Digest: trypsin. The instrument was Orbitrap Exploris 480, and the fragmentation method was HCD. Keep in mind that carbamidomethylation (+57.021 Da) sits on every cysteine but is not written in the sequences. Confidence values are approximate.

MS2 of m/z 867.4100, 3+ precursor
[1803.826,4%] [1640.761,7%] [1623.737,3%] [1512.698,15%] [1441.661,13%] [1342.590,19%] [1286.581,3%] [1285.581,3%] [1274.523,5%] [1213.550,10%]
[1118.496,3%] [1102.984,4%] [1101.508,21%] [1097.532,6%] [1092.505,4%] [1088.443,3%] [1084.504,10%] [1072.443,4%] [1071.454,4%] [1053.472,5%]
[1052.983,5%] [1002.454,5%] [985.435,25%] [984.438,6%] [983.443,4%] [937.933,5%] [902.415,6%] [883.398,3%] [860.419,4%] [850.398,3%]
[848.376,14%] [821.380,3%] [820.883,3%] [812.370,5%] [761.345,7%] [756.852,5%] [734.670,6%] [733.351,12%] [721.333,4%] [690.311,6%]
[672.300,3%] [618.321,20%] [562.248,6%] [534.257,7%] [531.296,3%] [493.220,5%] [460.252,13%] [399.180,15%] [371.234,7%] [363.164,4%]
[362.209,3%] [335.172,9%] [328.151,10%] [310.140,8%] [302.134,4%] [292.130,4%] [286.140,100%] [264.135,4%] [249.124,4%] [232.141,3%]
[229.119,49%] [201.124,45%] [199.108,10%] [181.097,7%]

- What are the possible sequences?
  * DLGLPTEAYQAVEEVHDDGTPTSR [near certain]

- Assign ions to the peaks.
  181.097 is int. PT-H2O | 199.108 is int. PT | 201.124 is a2 | 229.119 is b2 | 264.135 is int. YQ-CO | 286.140 is b3 | 292.130 is int. YQ | 302.134 is int. TEA | 310.140 is int. PTE-H2O | 328.151 is int. PTE | 460.252 is y4 | 493.220 is y9++ | 618.321 is y6 | 690.311 is int. PTEAYQ | 721.333 is y13++ | 733.351 is y7 | 756.852 is y14++ | 812.370 is y15-NH3++ | 820.883 is y15++ | 821.380 is y15++ isotope | 848.376 is y8 | 902.415 is y16++ | 937.933 is y17++ | 983.443 is b18-NH3++ | 985.435 is y9 | 1002.454 is y18++ | 1052.983 is y19++ | 1084.504 is y10 | 1092.505 is y20-H2O++ | 1101.508 is y20++ | 1213.550 is y11 | 1342.590 is y12 | 1441.661 is y13 | 1512.698 is y14 | 1623.737 is y15-NH3 | 1640.761 is y15 | 1803.826 is y16